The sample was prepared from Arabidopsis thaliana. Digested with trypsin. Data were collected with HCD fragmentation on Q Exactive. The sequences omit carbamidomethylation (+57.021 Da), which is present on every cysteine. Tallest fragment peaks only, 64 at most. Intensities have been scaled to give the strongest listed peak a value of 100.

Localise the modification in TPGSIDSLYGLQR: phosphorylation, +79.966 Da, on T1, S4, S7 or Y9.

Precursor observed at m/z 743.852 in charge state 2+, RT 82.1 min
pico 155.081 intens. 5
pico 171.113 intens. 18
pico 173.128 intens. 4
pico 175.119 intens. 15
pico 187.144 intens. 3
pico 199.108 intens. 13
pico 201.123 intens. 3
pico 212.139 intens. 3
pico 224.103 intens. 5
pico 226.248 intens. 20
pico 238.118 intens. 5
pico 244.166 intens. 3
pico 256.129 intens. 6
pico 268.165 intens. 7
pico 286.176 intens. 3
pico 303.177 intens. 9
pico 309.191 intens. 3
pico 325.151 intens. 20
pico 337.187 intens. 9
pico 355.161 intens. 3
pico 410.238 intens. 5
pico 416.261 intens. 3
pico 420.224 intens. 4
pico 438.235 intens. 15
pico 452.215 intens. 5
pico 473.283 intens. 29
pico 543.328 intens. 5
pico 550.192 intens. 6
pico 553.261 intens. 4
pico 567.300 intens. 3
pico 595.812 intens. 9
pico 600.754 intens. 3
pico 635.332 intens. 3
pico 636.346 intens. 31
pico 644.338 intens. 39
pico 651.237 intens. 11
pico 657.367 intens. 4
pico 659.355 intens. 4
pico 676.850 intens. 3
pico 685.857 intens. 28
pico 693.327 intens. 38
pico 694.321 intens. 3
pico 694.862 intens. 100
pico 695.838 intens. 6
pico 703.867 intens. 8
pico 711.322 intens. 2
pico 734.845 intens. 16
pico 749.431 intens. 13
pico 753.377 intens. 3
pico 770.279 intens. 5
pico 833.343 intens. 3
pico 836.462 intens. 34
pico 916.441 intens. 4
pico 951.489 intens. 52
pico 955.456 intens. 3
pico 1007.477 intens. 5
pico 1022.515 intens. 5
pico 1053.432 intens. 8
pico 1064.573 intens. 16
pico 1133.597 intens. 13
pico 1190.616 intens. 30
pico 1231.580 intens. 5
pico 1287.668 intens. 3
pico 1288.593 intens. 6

b2 at 199.108, b3 at 256.129 and y12++ at 693.327 can be explained by S4 but not by T1. A modification at S4 accounts for y7 at 836.462, y8 at 951.489 and y9 at 1064.573, whereas one at S7 does not. A modification at S4 accounts for y5 at 636.346, y7 at 836.462 and y8 at 951.489, whereas one at Y9 does not. The site is S4, that is, TPGS[Phospho]IDSLYGLQR.

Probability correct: 99%
Matched peaks:
precursor-H3PO4++: 694.862
y8: 951.489
y12-H3PO4++: 644.338
y12++: 693.327
y7: 836.462
y5: 636.346
y11-H3PO4: 1190.616
y4: 473.283
b4-H3PO4: 325.151
a2: 171.113
y9: 1064.573
precursor-H2O++: 734.845
b5-H3PO4: 438.235
y1: 175.119
y10-H3PO4: 1133.597
b2: 199.108
y6: 749.431
b6: 651.237
y11-H3PO4++: 595.812
y2: 303.177
b10-H2O: 1053.432
int. PGS[Phospho]ID: 550.192
b3: 256.129
y11: 1288.593
int. PG: 155.081
y10: 1231.580
b3-H2O: 238.118
int. SL-CO: 173.128
b6-H3PO4: 553.261
b9-H3PO4: 916.441
int. SL: 201.123
y3: 416.261
y12-H3PO4: 1287.668
b8-H2O: 833.343
b8-H3PO4: 753.377
y10-H3PO4++: 567.300